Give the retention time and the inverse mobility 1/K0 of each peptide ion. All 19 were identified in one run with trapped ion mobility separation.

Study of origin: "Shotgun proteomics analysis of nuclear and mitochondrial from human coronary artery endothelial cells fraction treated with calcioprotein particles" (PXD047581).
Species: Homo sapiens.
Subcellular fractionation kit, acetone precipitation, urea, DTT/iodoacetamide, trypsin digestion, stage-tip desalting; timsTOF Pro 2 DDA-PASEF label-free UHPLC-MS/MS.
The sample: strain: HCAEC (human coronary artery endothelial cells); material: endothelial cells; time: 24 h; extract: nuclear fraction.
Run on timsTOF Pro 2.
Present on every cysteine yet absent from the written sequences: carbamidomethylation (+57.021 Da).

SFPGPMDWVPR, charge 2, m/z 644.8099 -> 1/K0 0.922, RT 42.4 min
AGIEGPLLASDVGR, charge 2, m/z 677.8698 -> 1/K0 0.957, RT 31.1 min
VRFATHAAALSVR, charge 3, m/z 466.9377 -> 1/K0 0.835, RT 14.7 min
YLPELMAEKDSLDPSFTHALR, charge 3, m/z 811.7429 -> 1/K0 0.978, RT 39.8 min
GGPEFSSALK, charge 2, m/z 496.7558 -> 1/K0 0.787, RT 18.0 min
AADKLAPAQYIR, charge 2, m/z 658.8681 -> 1/K0 0.973, RT 18.1 min
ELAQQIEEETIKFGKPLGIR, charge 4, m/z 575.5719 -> 1/K0 0.872, RT 41.7 min
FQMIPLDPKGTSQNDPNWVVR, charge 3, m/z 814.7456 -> 1/K0 0.925, RT 41.0 min
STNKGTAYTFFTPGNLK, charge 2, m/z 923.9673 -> 1/K0 1.101, RT 29.0 min
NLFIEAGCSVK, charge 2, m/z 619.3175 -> 1/K0 0.929, RT 26.7 min
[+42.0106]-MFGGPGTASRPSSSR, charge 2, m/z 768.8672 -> 1/K0 1.093, RT 18.9 min
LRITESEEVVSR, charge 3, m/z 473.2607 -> 1/K0 0.790, RT 16.7 min
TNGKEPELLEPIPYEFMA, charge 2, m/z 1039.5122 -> 1/K0 1.164, RT 49.3 min
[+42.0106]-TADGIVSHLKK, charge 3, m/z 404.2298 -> 1/K0 0.712, RT 17.9 min
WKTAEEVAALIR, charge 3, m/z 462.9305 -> 1/K0 0.756, RT 32.4 min
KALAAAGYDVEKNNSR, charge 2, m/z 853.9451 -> 1/K0 1.125, RT 9.5 min
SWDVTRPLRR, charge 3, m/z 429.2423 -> 1/K0 0.723, RT 16.0 min
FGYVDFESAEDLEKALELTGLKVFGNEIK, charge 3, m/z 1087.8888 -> 1/K0 1.309, RT 53.3 min
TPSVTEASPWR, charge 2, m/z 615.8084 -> 1/K0 0.882, RT 25.4 min